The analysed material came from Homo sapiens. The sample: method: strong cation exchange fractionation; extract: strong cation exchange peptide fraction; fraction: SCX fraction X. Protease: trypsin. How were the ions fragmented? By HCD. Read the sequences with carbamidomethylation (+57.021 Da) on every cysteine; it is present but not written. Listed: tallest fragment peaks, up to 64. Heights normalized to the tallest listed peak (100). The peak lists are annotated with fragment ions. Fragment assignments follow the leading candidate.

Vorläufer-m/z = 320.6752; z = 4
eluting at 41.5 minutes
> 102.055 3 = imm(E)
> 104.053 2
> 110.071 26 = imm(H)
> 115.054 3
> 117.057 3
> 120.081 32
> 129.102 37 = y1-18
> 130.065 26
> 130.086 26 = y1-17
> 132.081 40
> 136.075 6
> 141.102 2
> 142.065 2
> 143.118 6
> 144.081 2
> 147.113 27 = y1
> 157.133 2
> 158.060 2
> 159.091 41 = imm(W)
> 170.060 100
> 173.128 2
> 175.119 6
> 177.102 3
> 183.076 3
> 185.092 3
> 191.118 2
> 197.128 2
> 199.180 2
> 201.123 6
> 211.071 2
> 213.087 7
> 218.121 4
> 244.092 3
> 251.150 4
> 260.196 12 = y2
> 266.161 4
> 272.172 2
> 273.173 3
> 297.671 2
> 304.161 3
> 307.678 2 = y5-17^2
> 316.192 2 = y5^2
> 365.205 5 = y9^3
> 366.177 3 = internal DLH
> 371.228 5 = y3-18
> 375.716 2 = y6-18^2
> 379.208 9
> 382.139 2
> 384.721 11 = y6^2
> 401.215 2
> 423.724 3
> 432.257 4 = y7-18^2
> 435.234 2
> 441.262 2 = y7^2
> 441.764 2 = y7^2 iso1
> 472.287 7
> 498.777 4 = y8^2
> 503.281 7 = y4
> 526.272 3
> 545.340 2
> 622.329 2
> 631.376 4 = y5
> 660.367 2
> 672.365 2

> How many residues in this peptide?
The peptide is 10 residues long.

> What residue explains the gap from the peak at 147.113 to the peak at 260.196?
Observed difference: 113.083. Matching residue: leucine or isoleucine (L/I). Residue mass: 113.084.

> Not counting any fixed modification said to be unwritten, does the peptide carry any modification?
No, nothing to report.

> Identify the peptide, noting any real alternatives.
WPDLHKNELK, probability 0.99

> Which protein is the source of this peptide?
Mothers against decapentaplegic homolog 4 (SMAD4, Q13485), residues 101 to 110.

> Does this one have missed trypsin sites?
The enzyme failed to cut after K6, giving a count of 1.

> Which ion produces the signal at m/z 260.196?
m/z 260.196 = y2; the last 2 residues (LK), charge 1+.

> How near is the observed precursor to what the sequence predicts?
The deviation from the calculated m/z of 320.6753 is -0.3 ppm.